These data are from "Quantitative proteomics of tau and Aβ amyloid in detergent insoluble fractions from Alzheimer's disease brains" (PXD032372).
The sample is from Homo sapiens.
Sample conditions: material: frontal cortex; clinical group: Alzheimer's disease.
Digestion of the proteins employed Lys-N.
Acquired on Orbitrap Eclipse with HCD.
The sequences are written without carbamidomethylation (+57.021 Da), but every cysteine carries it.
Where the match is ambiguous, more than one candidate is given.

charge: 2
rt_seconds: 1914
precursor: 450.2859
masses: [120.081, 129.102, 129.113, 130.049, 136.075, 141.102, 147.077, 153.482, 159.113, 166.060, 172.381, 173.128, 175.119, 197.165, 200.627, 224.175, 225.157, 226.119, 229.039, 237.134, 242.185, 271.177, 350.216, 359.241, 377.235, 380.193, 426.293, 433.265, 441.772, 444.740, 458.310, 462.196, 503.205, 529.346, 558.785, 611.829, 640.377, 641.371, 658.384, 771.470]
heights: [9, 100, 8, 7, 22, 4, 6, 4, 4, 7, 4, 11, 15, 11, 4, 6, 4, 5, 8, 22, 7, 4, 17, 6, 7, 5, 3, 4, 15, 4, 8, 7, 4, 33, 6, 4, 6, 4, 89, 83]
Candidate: KLEAVALR
Probability: 95%
Modifications: none
Formula: C40H74N12O11
Explained intensity: 51%
Bonds covered: 6 of 7
From protein: Sorting nexin-30 (SNX30, Q5VWJ9)
Taxon: Homo sapiens
Order taken from the database: A6-L7
Fragment annotation: 658.384: y6; 771.470: y7; 529.346: y5; 441.772: parent-NH3 2+; 175.119: y1; 129.113: Imm-R; 458.310: y4; 377.235: y7-H2O 2+; 242.185: b2; 224.175: b2-H2O; 359.241: y3; 640.377: y6-H2O; 271.177: y2-NH3; 225.157: b2-NH3; 641.371: y6-NH3